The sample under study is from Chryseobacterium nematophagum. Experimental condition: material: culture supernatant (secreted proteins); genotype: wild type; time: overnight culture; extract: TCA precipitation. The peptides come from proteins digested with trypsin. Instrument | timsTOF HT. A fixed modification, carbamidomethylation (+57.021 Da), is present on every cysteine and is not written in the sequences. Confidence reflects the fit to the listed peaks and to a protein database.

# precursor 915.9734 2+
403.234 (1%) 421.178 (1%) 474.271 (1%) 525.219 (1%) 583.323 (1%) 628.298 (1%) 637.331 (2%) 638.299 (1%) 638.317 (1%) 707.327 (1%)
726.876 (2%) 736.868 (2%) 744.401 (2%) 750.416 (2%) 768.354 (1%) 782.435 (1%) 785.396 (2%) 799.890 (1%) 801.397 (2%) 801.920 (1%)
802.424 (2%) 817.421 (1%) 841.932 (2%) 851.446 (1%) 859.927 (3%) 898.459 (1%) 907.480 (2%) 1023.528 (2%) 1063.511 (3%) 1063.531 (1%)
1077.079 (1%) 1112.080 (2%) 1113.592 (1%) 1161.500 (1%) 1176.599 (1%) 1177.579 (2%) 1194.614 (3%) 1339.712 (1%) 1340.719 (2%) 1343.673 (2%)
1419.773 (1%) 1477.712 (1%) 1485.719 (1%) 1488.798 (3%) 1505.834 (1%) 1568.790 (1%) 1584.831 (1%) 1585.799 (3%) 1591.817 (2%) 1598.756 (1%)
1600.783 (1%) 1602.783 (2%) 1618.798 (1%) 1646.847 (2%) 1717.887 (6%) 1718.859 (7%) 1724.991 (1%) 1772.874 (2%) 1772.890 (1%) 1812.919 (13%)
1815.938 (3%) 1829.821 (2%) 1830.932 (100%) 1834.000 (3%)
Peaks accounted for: [(403.234, "y4"), (474.271, "y5"), (637.331, "y6"), (744.401, "y13^2"), (750.416, "y7"), (801.920, "y14^2"), (802.424, "y14^2 iso1"), (851.446, "y15^2"), (1063.511, "b9-H2O"), (1176.599, "b10-H2O"), (1177.579, "b10-NH3"), (1194.614, "b10"), (1340.719, "y12"), (1485.719, "b13"), (1584.831, "y14-H2O"), (1585.799, "y14-NH3"), (1830.932, "p")]
Interpretation: Q[+0.9840]VDFSKFDLIYAGAQK
Confidence: 0.85
Modified residues: deamidation on Q1
Chemical formula: C85H127N19O26
Calculated mass: 1829.9200 Da
Mass error: +6.7 ppm
Bond coverage: 9 of 15
Protein match: Phosphoserine aminotransferase (serC, A0A3M7LCU4)